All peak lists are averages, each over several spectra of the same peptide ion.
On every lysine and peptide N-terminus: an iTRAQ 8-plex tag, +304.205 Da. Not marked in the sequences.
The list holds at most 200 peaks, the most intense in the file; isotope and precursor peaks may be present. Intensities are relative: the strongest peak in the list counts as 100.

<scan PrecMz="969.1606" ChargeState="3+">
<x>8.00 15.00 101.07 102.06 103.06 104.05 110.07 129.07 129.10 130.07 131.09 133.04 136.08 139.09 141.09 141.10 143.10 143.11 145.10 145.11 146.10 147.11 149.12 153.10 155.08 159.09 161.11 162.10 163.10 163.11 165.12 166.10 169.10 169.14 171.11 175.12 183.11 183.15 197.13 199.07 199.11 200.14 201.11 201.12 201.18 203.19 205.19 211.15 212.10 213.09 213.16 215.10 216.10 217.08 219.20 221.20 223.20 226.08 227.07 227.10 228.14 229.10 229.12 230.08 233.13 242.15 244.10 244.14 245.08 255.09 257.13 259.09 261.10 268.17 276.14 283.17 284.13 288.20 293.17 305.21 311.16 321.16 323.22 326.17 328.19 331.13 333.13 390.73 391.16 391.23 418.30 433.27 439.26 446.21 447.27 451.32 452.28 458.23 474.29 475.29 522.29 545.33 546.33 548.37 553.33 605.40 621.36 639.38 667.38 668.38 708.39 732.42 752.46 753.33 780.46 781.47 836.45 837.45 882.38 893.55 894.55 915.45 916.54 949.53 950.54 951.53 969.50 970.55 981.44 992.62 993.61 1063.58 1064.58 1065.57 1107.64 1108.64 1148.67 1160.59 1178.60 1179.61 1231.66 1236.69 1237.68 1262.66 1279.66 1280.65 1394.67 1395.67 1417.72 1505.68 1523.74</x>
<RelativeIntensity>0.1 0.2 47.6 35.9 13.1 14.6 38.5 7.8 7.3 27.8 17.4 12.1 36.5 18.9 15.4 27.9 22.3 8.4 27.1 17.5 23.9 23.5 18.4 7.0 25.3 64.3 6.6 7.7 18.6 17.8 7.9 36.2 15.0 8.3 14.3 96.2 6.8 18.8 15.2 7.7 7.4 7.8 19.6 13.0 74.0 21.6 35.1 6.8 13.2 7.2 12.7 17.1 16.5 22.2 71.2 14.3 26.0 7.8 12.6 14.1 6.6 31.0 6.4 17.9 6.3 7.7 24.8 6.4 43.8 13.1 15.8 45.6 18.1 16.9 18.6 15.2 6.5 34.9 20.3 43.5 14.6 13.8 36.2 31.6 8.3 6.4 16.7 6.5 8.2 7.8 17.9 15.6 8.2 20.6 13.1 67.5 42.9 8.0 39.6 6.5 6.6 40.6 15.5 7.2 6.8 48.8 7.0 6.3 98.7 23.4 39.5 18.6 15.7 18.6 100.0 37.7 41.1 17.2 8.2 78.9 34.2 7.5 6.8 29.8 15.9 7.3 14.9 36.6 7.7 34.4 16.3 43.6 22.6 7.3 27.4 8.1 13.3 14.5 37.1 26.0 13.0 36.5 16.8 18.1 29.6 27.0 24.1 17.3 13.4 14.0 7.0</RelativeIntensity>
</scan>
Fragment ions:
| m/z | ion |
|---|---|
| 175.12 | y1+ |
| 288.20 | y2+ |
| 474.29 | y3+ |
| 545.33 | y4+ |
| 708.39 | y5+ |
| 836.45 | y6+ |
| 949.53 | y7+ |
| 1063.58 | y8+ |
| 1178.60 | y9+ |
| 1279.66 | y10+ |
| 1394.67 | y11+ |
| 452.28 | b1+ |
| 553.33 | b2+ |
| 667.38 | b3+ |
| 780.46 | b4+ |
| 893.55 | b5+ |
| 992.62 | b6+ |
| 1107.64 | b7+ |
| 1236.69 | b8+ |
| 1262.66 | y10-NH3+ |
| 1505.68 | y12-NH3+ |
| 639.38 | a3+ |
| 752.46 | a4+ |
| 328.19 | internal LVD |
| 331.13 | internal TN[+0.9840]N |
| 391.16 | internal FQD |
| 101.07 | Imm-Q |
| 102.06 | Imm-E |
| 136.08 | Imm-Y |
| 159.09 | Imm-W |
| 305.21 | whole tag |
| 475.29 | y3+ 13C |
| 546.33 | y4+ 13C |
| 668.38 | b3+ 13C |
| 781.47 | b4+ 13C |
| 837.45 | y6+ 13C |
| 894.55 | b5+ 13C |
| 950.54 | y7+ 13C |
| 951.53 | y7+ 13C2 |
| 993.61 | b6+ 13C |
| 1064.58 | y8+ 13C |
| 1065.57 | y8+ 13C2 |
| 1108.64 | b7+ 13C |
| 1179.61 | y9+ 13C |
| 1237.68 | b8+ 13C |
| 1280.65 | y10+ 13C |
| 1395.67 | y11+ 13C |
Top hit: FTNILVDEFQDTN[+0.9840]NIQYAWIR (very likely)
Theoretical neutral mass: 2904.4601 Da; Source protein: DNA helicase II (uvrD, P03018); Residues: 214-234; Order not shown by the fragments: F9-Q10

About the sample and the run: Sample species: Escherichia coli. Fragmentation | HCD.